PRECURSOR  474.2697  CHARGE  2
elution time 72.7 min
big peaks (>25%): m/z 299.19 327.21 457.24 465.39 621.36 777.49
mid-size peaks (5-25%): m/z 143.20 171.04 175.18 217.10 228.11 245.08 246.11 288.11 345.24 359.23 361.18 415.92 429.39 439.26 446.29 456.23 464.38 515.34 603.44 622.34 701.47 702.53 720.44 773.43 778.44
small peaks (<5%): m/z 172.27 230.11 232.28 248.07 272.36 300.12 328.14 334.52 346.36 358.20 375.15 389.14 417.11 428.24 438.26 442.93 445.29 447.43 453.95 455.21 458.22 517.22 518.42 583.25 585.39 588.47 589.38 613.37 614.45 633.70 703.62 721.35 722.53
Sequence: GLGVFEGIR (almost certain)
Formula: C43H70N12O12
Precursor mass error: +1.3 ppm
Backbone bonds with an ion: 5 of 8
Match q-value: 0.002
Protein's organism: Myxococcus xanthus
Termini: one end was not made by the enzyme
Residues the ladder does not order: G1-L2, F5-E6, G7-I8
Fragment matches:
- a2, 143.20
- b2, 171.04
- y1, 175.18
- b3, 228.11
- a4, 299.19
- b4 or y3-H2O, 327.21
- y3, 345.24
- b5-H2O or y4-H2O, 456.23
- y4-NH3, 457.24
- y4-NH3 isotope, 458.22
- precursor-H2O^2, 465.39
- b6-H2O, 585.39
- b6 or y5-H2O, 603.44
- y5, 621.36
- y5 isotope, 622.34
- y6, 720.44
- y6 isotope, 721.35
- b8, 773.43
- y7, 777.49
- y7 isotope, 778.44

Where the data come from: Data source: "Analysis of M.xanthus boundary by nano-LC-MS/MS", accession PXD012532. Material from Myxococcus xanthus DK 1622 was analysed. Colony cells at interaction zone scraped from CTT agar, sonicated in PBS, reduced/alkylated, filter desalted, trypsin in-solution digest, ZipTip C18; nano-LC C18 (Reprosil) 120 min gradient, LTQ Orbitrap Velos Pro, DDA top10 CID. Sample details: strain: DK1622; material: colony cells from interaction zone; medium: CTT agar (1.5%); pairing: wild type with wild type (non-boundary); genotype: wild type. The peptides result from digestion with trypsin. Fragmentation was carried out by CID, with LTQ Orbitrap Velos as the instrument. Fragment m/z values are accurate only to about 0.5.